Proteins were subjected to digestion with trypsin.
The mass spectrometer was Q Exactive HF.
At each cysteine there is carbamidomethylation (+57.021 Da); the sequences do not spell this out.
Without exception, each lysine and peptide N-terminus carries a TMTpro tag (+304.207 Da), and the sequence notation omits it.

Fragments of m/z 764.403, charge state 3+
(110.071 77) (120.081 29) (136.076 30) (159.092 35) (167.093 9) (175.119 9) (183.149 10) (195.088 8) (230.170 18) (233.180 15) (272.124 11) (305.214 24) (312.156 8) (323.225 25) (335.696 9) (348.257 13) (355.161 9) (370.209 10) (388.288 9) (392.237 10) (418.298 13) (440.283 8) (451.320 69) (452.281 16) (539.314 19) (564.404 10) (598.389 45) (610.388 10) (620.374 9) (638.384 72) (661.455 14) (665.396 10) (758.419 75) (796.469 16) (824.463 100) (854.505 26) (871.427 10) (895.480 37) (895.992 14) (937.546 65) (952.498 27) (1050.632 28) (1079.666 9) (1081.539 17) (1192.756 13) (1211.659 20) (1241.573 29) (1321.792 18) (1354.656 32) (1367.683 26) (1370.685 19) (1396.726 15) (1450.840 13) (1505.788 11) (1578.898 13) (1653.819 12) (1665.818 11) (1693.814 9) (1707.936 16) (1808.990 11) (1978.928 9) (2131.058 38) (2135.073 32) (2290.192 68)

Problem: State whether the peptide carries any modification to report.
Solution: None to report.

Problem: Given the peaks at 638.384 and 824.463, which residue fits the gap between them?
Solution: Peak-to-peak difference 186.079; matches tryptophan (W), residue mass 186.079.

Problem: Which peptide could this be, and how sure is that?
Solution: FSVWILCEGHCFK
Reliability: 0.99
Not ruled out: none

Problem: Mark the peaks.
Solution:
m/z 824.46: b4
m/z 110.07: Imm-H
m/z 758.42: y3
m/z 638.38: b3
m/z 451.32: y1
m/z 937.55: b5
m/z 598.39: y2
m/z 895.48: y4
m/z 159.09: Imm-W
m/z 1354.66: y8
m/z 1241.57: y7
m/z 120.08: Imm-F
m/z 1050.63: b6
m/z 952.50: y5
m/z 305.21: tag ion
m/z 539.31: b2
m/z 1081.54: y6
m/z 452.28: b1
m/z 796.47: a4
m/z 1396.73: b9
m/z 1653.82: y10
m/z 1665.82: a11
m/z 610.39: a3
m/z 1693.81: b11
m/z 620.37: b3-H2O
m/z 167.09: int(GH-CO)
m/z 195.09: int(GH)

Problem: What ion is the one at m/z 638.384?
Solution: m/z 638.384 represents b3, namely the first 3 residues (FSV), charge 1+.

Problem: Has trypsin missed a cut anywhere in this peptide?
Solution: None were missed.

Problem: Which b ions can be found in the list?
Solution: b1, b2, b3, b4, b5, b6, b9 and b11.